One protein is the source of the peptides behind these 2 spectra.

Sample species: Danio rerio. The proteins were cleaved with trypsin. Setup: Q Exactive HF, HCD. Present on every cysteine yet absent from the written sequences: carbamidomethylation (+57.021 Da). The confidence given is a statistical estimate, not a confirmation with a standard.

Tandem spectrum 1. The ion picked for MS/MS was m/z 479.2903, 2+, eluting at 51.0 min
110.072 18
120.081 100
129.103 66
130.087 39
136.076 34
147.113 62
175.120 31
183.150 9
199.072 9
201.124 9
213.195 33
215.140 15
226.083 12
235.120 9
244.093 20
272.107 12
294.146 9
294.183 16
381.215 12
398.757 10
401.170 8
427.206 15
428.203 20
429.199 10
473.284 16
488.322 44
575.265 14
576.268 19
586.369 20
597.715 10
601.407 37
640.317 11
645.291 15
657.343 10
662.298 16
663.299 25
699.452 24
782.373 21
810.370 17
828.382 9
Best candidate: ENILTVIR
Est. probability: 98%
Also possible: none in contention
Explained peaks:
110.072 18 ?
120.081 100 ?
129.103 66 ?
130.087 39 ?
136.076 34 ?
147.113 62 ?
175.120 31 y1
183.150 9 ?
199.072 9 ?
201.124 9 ?
213.195 33 ?
215.140 15 ?
226.083 12 b2-H2O
235.120 9 ?
244.093 20 b2
272.107 12 ?
294.146 9 ?
294.183 16 ?
381.215 12 ?
398.757 10 ?
401.170 8 ?
427.206 15 ?
428.203 20 ?
429.199 10 ?
473.284 16 ?
488.322 44 y4
575.265 14 ?
576.268 19 ?
586.369 20 ?
597.715 10 ?
601.407 37 y5
640.317 11 ?
645.291 15 ?
657.343 10 ?
662.298 16 ?
663.299 25 ?
699.452 24 ?
782.373 21 ?
810.370 17 ?
828.382 9 ?

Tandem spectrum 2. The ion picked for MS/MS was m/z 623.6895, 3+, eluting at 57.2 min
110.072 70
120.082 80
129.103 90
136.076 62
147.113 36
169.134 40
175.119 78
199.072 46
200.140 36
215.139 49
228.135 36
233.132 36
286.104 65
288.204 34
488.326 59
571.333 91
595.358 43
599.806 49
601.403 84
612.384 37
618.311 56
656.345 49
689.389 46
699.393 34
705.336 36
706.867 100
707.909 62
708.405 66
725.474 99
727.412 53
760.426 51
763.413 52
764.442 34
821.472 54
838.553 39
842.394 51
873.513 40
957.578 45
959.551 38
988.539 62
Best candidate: AGVNITNNKENILTVIR
Est. probability: 99%
Also possible: none in contention
Explained peaks:
110.072 70 ?
120.082 80 ?
129.103 90 ?
136.076 62 ?
147.113 36 ?
169.134 40 ?
175.119 78 y1
199.072 46 ?
200.140 36 a3
215.139 49 ?
228.135 36 b3
233.132 36 ?
286.104 65 ?
288.204 34 y2
488.326 59 y4
571.333 91 ?
595.358 43 ?
599.806 49 ?
601.403 84 y5
612.384 37 ?
618.311 56 ?
656.345 49 ?
689.389 46 ?
699.393 34 y12-NH3++
705.336 36 ?
706.867 100 ?
707.909 62 y12++
708.405 66 y12++ isotope
725.474 99 ?
727.412 53 ?
760.426 51 ?
763.413 52 ?
764.442 34 y13++
821.472 54 y14++
838.553 39 ?
842.394 51 ?
873.513 40 ?
957.578 45 y8
959.551 38 ?
988.539 62 ?

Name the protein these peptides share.
Cytosolic phospholipase A2 gamma (pla2g4c, A0A8M9PGT1).

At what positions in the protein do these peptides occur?
AGVNITNNKENILTVIR (584-600), ENILTVIR (593-600).

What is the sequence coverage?
Sequence coverage is 3% (17 of 608 residues).